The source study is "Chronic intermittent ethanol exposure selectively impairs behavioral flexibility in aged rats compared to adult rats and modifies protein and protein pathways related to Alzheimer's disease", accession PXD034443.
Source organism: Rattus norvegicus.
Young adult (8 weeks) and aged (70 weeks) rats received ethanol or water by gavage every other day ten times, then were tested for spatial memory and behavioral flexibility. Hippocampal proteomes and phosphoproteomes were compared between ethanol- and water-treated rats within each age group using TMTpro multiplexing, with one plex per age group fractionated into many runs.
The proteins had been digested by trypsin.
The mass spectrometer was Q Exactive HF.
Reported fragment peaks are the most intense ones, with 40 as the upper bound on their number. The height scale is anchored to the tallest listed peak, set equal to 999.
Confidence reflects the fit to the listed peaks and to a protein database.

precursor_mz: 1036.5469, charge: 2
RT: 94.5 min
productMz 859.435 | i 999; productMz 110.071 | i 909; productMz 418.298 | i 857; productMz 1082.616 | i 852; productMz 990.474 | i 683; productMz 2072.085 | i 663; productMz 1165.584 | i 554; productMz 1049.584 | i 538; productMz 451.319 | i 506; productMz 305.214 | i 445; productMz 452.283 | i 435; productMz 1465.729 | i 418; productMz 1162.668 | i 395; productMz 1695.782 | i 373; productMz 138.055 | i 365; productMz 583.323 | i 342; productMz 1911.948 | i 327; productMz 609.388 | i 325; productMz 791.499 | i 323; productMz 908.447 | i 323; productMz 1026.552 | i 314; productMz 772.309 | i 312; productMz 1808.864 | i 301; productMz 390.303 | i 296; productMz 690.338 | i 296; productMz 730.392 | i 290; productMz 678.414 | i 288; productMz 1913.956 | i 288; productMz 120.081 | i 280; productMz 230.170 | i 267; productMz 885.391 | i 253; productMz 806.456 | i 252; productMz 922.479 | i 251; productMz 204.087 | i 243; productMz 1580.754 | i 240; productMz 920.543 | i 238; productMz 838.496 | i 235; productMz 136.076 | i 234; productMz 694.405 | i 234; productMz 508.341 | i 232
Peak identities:
451.319  y1 +K[TMTpro]
508.341  y2 +G
609.388  y3 +T
838.496  y5 +TQ
1082.616  y7 +PF
452.283  b1 +[TMTpro]-F
583.323  b2 +M
730.392  b3 +F
859.435  b4 +E
990.474  b5 +M
2072.085  parent
120.081  immonium F
305.214  cleaved tag
Candidate: [TMTpro]-FMFEMPFTQTGK[TMTpro] (99%)
Modified residues: a TMTpro tag on the N-terminus and a TMTpro tag on K12
Error: +1.2 ppm
Bonds covered: 9 of 11
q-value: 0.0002
Protein: Dedicator of cytokinesis protein 9 (Dock9, Q63603)
Taxon: Rattus norvegicus
Precursor neutral mass: 2071.079 Da